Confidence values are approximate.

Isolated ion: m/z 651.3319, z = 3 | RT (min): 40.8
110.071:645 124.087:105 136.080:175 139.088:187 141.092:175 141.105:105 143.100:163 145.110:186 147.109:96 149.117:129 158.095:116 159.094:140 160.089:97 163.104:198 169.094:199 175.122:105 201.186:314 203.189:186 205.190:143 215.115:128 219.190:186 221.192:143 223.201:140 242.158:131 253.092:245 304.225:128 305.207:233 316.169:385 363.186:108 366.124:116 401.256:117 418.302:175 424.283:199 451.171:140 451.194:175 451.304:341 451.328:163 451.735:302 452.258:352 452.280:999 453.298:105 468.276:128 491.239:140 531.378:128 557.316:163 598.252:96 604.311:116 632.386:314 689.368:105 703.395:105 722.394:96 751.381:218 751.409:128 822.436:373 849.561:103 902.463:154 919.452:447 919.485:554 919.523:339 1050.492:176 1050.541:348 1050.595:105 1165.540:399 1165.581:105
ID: (itraq8)-FPTHDMPAFIQMGR
Conf.: 99%
Close rivals: none
Mods: an iTRAQ 8-plex tag on the N-terminus; Calculated monoisotopic mass: 1950.9751 Da; Explained intensity: 37%; Bonds covered: 9 of 13; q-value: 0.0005; Residues the ladder does not order: P2-H4, F9-I10, M12-G13
Ion assignments: 452.280 b1 | 110.071 imm H | 919.485 y8 | 1165.540 y10 | 822.436 y7 | 1050.541 y9 | 451.735 b5²⁺ | 751.381 y6 | 424.283 a1 | 451.194 internal-PTHD | 902.463 b5 | 491.239 y4 | 215.115 y2-NH3 | 158.095 y1-NH3 | 363.186 y3 | 175.122 y1

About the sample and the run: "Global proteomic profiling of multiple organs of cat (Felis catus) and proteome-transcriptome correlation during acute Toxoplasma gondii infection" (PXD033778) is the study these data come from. Sample source (organism): Felis catus. Enzyme: trypsin. Instrument of acquisition: TripleTOF 5600.